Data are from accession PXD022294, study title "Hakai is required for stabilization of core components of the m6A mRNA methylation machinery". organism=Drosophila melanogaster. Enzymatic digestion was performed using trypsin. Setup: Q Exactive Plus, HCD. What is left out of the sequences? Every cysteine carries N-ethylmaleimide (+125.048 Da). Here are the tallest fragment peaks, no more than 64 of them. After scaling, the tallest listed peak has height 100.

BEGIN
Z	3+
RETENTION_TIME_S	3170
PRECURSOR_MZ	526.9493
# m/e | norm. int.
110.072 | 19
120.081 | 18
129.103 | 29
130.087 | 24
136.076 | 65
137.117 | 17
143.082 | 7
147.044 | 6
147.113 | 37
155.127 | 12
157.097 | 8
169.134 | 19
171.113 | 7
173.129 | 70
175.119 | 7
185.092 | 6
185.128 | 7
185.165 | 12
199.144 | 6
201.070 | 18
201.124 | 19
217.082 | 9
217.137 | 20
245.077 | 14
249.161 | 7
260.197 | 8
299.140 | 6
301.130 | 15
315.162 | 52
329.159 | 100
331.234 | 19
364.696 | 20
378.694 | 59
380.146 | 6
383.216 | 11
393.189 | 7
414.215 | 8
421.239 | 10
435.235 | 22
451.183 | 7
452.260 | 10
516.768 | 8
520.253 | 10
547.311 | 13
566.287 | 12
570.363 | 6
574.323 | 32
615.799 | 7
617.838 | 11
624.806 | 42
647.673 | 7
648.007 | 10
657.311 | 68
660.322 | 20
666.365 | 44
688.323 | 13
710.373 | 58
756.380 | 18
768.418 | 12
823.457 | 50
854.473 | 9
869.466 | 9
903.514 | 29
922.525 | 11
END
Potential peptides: {"YREAHVIYTDALK": 0.99}
Modified residues: none
Calculated monoisotopic mass: 1577.8202 Da
Matched intensity: 55%
Backbone bonds with an ion: 8 of 12
Precursor neutral mass: 1577.826 Da
Stretches of unproven order: Y1-A4, T9-D10
Matched peaks:
- 329.159: b5(2+)
- 657.311: b5
- 136.076: Y immonium
- 378.694: b6(2+)
- 710.373: y6
- 823.457: y7
- 624.806: b10(2+)
- 147.113: y1
- 129.103: y1-H2O
- 130.087: y1-NH3
- 435.235: b7(2+)
- 660.322: b11(2+)
- 110.072: H immonium
- 331.234: y3
- 756.380: b6
- 547.311: y5
- 922.525: y8
- 520.253: b4
- 869.466: b7
- 217.082: internal TD
- 516.768: b8(2+)
- 260.197: y2
- 185.128: internal AL
- 615.799: b10-H2O(2+)
- 451.183: internal YTDA
- 380.146: internal YTD